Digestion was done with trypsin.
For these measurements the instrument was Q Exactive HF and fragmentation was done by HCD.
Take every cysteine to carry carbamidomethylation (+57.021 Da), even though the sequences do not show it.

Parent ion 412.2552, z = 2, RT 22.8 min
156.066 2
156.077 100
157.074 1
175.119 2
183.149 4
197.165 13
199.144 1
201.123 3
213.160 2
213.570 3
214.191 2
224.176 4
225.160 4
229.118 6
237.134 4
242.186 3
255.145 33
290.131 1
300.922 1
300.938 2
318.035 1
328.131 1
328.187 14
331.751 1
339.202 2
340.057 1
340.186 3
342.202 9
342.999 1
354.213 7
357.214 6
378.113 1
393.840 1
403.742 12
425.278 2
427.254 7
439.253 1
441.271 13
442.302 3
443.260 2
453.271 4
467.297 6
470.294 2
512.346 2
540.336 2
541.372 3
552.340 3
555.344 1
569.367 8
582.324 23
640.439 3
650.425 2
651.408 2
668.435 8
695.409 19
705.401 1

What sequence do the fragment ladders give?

The precursor m/z of 412.2552 at charge 2+ translates to a neutral mass of 822.496 Da.

We read the y series from the C-terminus, starting from water plus a proton (19.018):
y1 156.077: +137.059 = H
y2 255.145: +99.068 = V
y3 354.213: +99.068 = V
y4 467.297: +113.084 = L/I
y5 582.324: +115.027 = D
y6 695.409: +113.085 = L/I
Intact peptide (MH+) less the final y ion: 128.09 = K

From the N-terminus, the b series, with one proton (1.007) as its origin:
b2 242.186: +241.179 = a mass that would fit K + L/I
b3 357.214: +115.028 = D
b4 470.294: +113.080 = L/I
b5 569.367: +99.073 = V
b6 668.435: +99.068 = V
Last b -> MH+ - H2O (whole peptide): 137.06 = H

Assigned peptide KLDIVVH, theoretical mass 822.496 Da. The ladders do not distinguish L from I.

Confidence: 0.99
Fragment matches: y1 (156.08) | internal VV (199.14) | internal LD-CO (201.12) | internal IV (213.16) | a2 (214.19) | b2-H2O (224.18) | b2-NH3 (225.16) | internal LD (229.12) | y2-H2O (237.13) | b2 (242.19) | y2 (255.15) | internal DIV (328.19) | b3-H2O (339.20) | b3-NH3 (340.19) | internal LDI (342.20) | y3 (354.21) | b3 (357.21) | p-NH3 2+ (403.74) | internal DIVV (427.25) | internal LDIV (441.27) | a4 (442.30) | b4-NH3 (453.27) | y4 (467.30) | b4 (470.29) | a5 (541.37) | b5-NH3 (552.34) | b5 (569.37) | y5 (582.32) | a6 (640.44) | b6-H2O (650.43) | b6-NH3 (651.41) | b6 (668.44) | y6 (695.41)